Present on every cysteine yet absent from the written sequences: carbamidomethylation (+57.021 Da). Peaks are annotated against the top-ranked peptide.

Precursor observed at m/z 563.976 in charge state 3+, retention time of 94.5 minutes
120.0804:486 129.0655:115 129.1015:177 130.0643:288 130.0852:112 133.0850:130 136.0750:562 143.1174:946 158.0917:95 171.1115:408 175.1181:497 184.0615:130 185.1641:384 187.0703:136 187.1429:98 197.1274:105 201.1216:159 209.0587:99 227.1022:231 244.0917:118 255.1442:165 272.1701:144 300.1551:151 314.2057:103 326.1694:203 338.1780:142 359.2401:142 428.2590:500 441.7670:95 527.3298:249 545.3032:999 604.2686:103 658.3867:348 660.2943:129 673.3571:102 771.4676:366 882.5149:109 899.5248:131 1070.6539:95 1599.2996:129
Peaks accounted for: y1 (175.12), y3 (359.24), y5 (545.30), y6 (658.39), y7 (771.47), y8 (899.52), b2 (171.11), b3 (300.16), y1-NH3 (158.09), y8-NH3 (882.51), b7-H2O (660.29), a2 (143.12), internal EG (187.07), immonium Y (136.08)
Possible identities: {"GIEGTYGIQLLGEIAR": "99%"}
Formula: C75H124N20O24
Monoisotopic mass: 1688.9097 Da
Share of listed intensity explained: 52%
Bond coverage: 8 of 15
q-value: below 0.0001
Protein match: Peptidase M48 domain-containing protein (NITMOv2_1069, A0A0K2G986)
Protein positions: 161-176
Species: Nitrospira moscoviensis
Neutral mass: 1688.906 Da
Order not fixed by the main ion series: G1-I2, G4-I8, G12-E13, I14-A15

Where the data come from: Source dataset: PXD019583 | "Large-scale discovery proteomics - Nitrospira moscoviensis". The sample under study is from Nitrospira moscoviensis. Recorded for this sample: run type: fraction series; strain: M-1; genome: NZ_CP011801.1; material: cells; medium: NOB mineral salts medium with nitrite; setting: membrane bioreactor, steady state; extract: soluble protein fraction, high pH reversed-phase fractionated; fraction: high pH fraction 6. The digest was prepared with trypsin. Acquired on Q Exactive.